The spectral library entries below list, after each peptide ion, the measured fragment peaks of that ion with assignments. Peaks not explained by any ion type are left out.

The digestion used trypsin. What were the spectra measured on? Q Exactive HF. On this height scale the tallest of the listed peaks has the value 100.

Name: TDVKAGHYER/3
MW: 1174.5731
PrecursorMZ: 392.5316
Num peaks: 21
136.076 31 immonium Y
158.092 16 y1-NH3
175.119 100 y1
189.087 28 a2
199.072 7 b2-H2O
217.082 21 b2
266.125 17 internal-AGH
302.644 9 y4^2+
304.162 26 y2
331.156 7 y5^2+
358.148 7 internal-GHY
366.673 10 y6^2+
394.219 8 internal-KAGH
422.206 7 y7-NH3^2+
430.721 17 y7^2+
467.223 55 y3
604.281 15 y4
661.305 46 y5
715.319 7 y6-NH3
732.342 88 y6
860.432 16 y7
How sure: confident

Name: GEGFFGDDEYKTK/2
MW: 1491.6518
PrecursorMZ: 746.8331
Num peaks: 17
120.081 100 immonium F
129.102 95 y1-H2O
130.087 12 y1-NH3
136.076 64 immonium Y
147.112 19 y1
159.076 27 a2
187.072 46 b2
216.098 14 a3
230.150 8 y2-H2O
244.093 69 b3
248.161 14 y2
376.257 14 y3
417.128 12 internal-GDDE
539.320 11 y4
783.390 9 y6
955.436 34 y8
1102.505 23 y9
How sure: confident

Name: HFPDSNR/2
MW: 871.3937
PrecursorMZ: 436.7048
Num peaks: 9
120.081 82 immonium F
158.092 43 y1-NH3
175.119 100 y1
257.139 77 a2
285.134 46 b2
289.161 29 y2
376.193 72 y3
491.220 19 y4
588.271 73 y5
How sure: confident